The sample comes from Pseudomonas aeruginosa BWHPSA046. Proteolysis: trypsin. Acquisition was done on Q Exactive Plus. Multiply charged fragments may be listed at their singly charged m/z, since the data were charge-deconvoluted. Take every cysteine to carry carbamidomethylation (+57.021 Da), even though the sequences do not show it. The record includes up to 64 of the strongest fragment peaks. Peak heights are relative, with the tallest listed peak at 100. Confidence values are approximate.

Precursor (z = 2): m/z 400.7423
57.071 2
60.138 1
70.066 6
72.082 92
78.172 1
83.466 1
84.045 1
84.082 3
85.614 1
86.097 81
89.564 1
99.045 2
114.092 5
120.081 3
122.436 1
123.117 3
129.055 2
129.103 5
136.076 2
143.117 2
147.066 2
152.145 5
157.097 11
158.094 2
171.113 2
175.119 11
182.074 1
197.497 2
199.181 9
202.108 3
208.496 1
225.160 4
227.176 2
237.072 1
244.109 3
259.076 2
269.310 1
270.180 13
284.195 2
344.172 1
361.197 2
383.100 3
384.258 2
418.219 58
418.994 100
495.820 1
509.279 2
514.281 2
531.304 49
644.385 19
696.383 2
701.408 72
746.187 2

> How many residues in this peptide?
Residue count: 7.

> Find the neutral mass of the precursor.
The neutral mass is 799.470 Da, from (m/z − 1.00728) × 2.

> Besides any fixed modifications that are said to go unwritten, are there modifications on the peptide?
No, none.

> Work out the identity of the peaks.
175.119 = y1, 361.197 = y2, 418.219 = y3, 531.304 = y4, 644.385 = y5, 701.408 = y6, 157.097 = b2, 270.180 = b3, 158.094 = y1-NH3, 344.172 = y2-NH3, 514.281 = y4-NH3, 129.103 = a2, 143.117 = int GL-CO, 171.113 = int GL, 199.181 = int LI-CO, 227.176 = int LI, 244.109 = int GW, 284.195 = int GLI, 72.082 = imm. V, 86.097 = imm. L/I

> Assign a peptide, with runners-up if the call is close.
VGLIGWR
Match confidence: confident